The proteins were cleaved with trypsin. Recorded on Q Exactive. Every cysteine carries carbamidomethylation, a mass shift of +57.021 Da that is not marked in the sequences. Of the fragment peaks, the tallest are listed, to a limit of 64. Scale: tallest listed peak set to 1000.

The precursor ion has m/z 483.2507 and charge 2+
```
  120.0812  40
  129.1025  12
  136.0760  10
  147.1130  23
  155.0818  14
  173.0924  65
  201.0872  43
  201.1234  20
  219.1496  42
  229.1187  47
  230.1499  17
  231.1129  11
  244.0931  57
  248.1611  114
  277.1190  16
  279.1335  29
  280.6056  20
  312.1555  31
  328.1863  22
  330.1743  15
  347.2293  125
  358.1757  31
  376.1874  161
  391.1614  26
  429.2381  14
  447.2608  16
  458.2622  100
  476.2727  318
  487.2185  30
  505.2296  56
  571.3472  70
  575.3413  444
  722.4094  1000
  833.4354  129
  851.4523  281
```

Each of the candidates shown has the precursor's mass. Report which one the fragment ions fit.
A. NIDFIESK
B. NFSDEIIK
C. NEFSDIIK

Result: C, NEFSDIIK.

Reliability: 0.95
Ion assignments: 120.0812 imm F | 129.1025 y1-H2O | 147.1130 y1 | 201.1234 internal DI-CO | 229.1187 internal DI | 244.0931 b2 | 277.1190 internal EF | 391.1614 b3 | 429.2381 internal SDII | 575.3413 y5 | 722.4094 y6 | 833.4354 y7-H2O | 851.4523 y7